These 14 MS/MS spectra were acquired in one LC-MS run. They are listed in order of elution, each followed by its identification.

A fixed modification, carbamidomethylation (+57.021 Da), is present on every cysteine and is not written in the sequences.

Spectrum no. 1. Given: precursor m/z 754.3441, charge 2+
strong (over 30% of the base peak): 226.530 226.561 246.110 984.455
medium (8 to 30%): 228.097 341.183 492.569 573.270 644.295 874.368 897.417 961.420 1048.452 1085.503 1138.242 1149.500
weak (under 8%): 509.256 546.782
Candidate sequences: {"SGTLTSSETAHNM[Oxidation]R": "very likely"}
PTMs: oxidation on M13 | Intensity explained: 53% | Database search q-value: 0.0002
What each peak is: {"b3-H2O": 228.10, "b3": 246.11, "b4-H2O": 341.18, "y5": 644.30, "y8-CH4SO": 897.42, "y8": 961.42, "y9-CH4SO": 984.46, "y9": 1048.45, "y10-CH4SO": 1085.50, "y10": 1149.50}

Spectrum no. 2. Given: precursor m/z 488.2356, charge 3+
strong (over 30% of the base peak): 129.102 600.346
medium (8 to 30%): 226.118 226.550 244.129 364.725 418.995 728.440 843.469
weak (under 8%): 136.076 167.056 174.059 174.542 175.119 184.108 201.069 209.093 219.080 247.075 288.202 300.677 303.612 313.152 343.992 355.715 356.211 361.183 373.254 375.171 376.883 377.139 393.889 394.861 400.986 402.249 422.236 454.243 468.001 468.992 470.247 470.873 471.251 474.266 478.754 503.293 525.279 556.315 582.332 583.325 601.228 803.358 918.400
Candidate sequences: {"ARPEAYDDALGER": "very likely"}
PTMs: none | Intensity explained: 8% | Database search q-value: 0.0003
What each peak is: {"imm. Y": 136.08, "y1": 175.12, "y3": 361.18, "b4": 454.24, "y4": 474.27, "b5": 525.28, "b7": 803.36, "b8": 918.40}

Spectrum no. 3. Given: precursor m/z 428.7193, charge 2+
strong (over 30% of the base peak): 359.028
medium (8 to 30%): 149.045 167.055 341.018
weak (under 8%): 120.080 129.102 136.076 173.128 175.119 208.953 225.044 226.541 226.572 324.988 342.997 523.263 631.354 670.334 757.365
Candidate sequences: {"VSFYNAR": "very likely"}
PTMs: none | Intensity explained: 6% | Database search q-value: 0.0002
What each peak is: {"imm. F": 120.08, "imm. Y": 136.08, "y1": 175.12, "y4": 523.26, "y5": 670.33, "y6": 757.37}

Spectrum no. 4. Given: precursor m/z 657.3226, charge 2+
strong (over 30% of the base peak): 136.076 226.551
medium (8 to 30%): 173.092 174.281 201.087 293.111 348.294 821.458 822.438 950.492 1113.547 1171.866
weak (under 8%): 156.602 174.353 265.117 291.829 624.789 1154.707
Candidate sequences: {"AEYEGGSQVFVK": "very likely"}
PTMs: none | Intensity explained: 47% | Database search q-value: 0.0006
What each peak is: {"imm. Y": 136.08, "a2": 173.09, "b2": 201.09, "int. EY-CO": 265.12, "int. EY": 293.11, "y8": 821.46, "y9": 950.49, "y10": 1113.55}

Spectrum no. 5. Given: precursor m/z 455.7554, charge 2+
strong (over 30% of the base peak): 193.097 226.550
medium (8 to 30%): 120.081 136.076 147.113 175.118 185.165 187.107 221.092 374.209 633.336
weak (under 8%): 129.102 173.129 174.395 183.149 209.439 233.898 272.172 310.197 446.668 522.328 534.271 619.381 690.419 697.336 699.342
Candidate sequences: {"GYAPLYVK": "near certain"}
PTMs: none | Intensity explained: 35% | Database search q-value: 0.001
What each peak is: {"y1-H2O": 129.10, "imm. Y": 136.08, "y1": 147.11, "a2": 193.10, "b2": 221.09, "y5++": 310.20, "int. PLY": 374.21, "y4": 522.33, "y5": 619.38, "y6": 690.42}

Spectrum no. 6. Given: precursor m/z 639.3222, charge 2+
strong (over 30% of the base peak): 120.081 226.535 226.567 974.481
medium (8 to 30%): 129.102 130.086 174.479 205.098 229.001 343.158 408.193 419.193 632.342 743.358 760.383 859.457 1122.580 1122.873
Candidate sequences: {"FGVDVQEDQLK": "very likely"}
PTMs: none | Intensity explained: 43% | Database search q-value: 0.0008
What each peak is: {"imm. F": 120.08, "y1-H2O": 129.10, "y1-NH3": 130.09, "b2": 205.10, "b4": 419.19, "y6-NH3": 743.36, "y6": 760.38, "y7": 859.46, "y8": 974.48}

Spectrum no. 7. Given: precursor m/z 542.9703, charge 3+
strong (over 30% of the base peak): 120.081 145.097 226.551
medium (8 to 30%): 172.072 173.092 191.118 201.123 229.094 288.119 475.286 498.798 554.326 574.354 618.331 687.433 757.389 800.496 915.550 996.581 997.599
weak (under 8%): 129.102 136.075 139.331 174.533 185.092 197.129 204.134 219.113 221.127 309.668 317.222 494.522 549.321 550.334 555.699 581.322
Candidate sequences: {"NGGVTTTPVLHYLVR": "very likely"}
PTMs: none | Intensity explained: 17% | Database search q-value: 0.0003
What each peak is: {"imm. Y": 136.08, "b2": 172.07, "b3": 229.09, "y8++": 498.80, "y9++": 549.32, "y4": 550.33, "y8": 996.58}

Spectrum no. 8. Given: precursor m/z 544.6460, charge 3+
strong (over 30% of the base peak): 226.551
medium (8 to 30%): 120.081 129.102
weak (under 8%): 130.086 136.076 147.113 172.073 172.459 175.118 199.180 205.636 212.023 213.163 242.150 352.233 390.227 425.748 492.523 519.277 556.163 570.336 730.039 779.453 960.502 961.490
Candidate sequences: {"AAVLQLGEAPGHLLSR": "very likely"}
PTMs: none | Intensity explained: 11% | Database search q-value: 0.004
What each peak is: {"y1": 175.12, "b3": 242.15, "y7++": 390.23, "y8++": 425.75, "y7": 779.45}

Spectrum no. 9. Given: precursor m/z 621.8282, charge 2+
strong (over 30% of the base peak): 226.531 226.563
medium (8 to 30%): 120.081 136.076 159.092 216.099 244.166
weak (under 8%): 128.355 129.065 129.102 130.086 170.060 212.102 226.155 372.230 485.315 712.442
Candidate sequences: {"TNWENIAGLPK": "very likely"}
PTMs: none | Intensity explained: 27% | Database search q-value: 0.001
What each peak is: {"y1-H2O": 129.10, "y1-NH3": 130.09, "imm. W": 159.09, "b2": 216.10, "y2-H2O": 226.16, "y2": 244.17, "y5": 485.32, "y7": 712.44}

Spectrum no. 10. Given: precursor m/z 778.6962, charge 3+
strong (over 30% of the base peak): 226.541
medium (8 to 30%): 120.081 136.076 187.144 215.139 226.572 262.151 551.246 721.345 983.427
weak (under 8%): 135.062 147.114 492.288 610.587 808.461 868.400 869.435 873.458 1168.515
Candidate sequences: {"TITTASEVAEYGQDFGLSSDSR": "very likely"}
PTMs: none | Intensity explained: 41% | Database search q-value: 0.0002
What each peak is: {"imm. F": 120.08, "imm. Y": 136.08, "a2": 187.14, "b2": 215.14, "y2": 262.15, "y5": 551.25, "y7": 721.35, "y8": 868.40, "y9": 983.43, "y11": 1168.52}

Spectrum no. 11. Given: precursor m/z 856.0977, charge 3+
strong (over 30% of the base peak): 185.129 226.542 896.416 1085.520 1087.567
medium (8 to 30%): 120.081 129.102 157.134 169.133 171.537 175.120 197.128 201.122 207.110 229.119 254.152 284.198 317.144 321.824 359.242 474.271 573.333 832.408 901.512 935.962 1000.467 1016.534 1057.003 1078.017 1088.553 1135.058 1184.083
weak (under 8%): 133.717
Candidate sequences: {"LSPVGIETYENEQEDLRFGLTR": "very likely"}
PTMs: none | Intensity explained: 25% | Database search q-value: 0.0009
What each peak is: {"imm. F": 120.08, "y1": 175.12, "b2": 201.12, "y15++": 935.96, "y16++": 1000.47, "y17++": 1057.00, "y18++": 1085.52, "y19++": 1135.06}

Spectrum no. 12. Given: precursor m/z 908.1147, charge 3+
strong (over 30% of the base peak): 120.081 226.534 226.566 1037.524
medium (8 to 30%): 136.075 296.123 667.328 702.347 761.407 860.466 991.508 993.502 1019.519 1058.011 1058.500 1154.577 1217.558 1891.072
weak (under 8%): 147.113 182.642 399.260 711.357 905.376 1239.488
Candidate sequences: {"EILSGAHDTLPESAFYMVGTIEDVK": "very likely"}
PTMs: none | Intensity explained: 37% | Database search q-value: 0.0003
What each peak is: {"imm. F": 120.08, "imm. Y": 136.08, "y1": 147.11, "b14-H2O++": 702.35, "b14++": 711.36, "y7": 761.41, "y8": 860.47, "y9": 991.51, "b10-H2O": 1019.52, "b10": 1037.52, "y10": 1154.58}

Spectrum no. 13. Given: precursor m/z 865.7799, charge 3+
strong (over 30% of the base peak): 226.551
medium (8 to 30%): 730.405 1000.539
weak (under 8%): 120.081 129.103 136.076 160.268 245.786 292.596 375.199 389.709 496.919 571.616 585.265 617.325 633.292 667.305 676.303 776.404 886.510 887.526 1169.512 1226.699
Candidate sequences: {"QGEEPLRDDEISILNGVLELNNK": "very likely"}
PTMs: none | Intensity explained: 31% | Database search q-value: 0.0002
What each peak is: {"y1-H2O": 129.10, "y3": 375.20, "b10++": 585.27, "y5": 617.33, "b11-NH3++": 633.29, "b12-H2O++": 676.30, "y6": 730.41, "y8": 886.51, "y9": 1000.54, "b10": 1169.51, "y11": 1226.70}

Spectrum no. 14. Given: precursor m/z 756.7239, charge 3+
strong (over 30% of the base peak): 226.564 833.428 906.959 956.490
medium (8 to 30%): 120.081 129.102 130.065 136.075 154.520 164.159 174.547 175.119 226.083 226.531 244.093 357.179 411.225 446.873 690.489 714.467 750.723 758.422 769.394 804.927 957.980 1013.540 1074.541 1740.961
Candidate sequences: {"QDLVFGAFEAVSYWRPNIR": "very likely"}
PTMs: none | Intensity explained: 60% | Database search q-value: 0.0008
What each peak is: {"imm. F": 120.08, "imm. Y": 136.08, "y1": 175.12, "b2-H2O": 226.08, "b2": 244.09, "b3": 357.18, "p-H2O+++": 750.72, "y12++": 769.39, "y13++": 804.93, "y14++": 833.43, "y15++": 906.96, "y16++": 956.49, "y8-NH3": 1074.54}

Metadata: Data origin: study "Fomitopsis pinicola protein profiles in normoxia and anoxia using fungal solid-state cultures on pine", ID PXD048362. The analysed material came from Fomitopsis pinicola. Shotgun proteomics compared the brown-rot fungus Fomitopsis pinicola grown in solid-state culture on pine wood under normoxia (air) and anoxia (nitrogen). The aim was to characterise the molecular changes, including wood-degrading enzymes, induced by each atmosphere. The sample was digested using trypsin. Instrument used: Orbitrap Exploris 480.